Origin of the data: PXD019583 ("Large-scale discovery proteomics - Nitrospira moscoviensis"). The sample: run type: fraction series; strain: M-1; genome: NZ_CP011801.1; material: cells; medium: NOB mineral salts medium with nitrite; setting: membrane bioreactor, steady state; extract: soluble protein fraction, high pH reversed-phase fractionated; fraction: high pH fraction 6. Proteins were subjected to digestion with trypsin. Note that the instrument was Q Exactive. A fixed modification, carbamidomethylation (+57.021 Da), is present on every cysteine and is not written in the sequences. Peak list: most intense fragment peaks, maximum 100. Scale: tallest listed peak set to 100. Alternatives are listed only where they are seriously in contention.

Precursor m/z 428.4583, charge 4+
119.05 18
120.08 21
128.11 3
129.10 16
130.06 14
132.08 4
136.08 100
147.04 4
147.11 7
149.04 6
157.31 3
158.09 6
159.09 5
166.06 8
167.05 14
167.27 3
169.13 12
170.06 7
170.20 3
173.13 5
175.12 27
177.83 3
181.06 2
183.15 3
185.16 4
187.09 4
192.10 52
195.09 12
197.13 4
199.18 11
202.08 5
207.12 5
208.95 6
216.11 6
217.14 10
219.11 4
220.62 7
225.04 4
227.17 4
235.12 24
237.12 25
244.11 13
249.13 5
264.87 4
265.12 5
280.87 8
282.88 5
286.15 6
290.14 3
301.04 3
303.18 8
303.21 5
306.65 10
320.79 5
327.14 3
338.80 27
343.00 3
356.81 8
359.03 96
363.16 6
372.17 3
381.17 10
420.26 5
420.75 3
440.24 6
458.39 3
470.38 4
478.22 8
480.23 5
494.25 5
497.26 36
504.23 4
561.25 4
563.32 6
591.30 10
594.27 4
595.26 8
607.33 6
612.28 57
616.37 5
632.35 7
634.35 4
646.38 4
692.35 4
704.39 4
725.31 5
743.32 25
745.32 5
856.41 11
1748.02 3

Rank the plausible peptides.
YTPHGWILMN[+0.9840]GHQR
Chance of being right: 0.99
Alternatives: none

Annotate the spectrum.
136.08 [immonium Y]; 158.09 [y1-NH3]; 159.09 [immonium W]; 175.12 [y1]; 220.62 [y3^2+]; 237.12 [a2]; 249.13 [y4^2+]; 265.12 [b2]; 286.15 [y2-NH3]; 303.18 [y2]; 306.65 [y5^2+]; 372.17 [y6^2+]; 381.17 [HGW internal]; 440.24 [y3]; 478.22 [PHGW internal]; 480.23 [y4-NH3]; 494.25 [HGWI internal]; 497.26 [y4]; 591.30 [PHGWI internal]; 595.26 [y5-NH3]; 612.28 [y5]; 743.32 [y6]; 856.41 [y7]

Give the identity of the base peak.
The peak at m/z 136.08 is immonium Y: the immonium ion of tyrosine.

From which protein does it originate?
Putative Permease, YjgP/YjgQ family (NITMOv2_1858, A0A0K2GBF1), residues 198 to 211.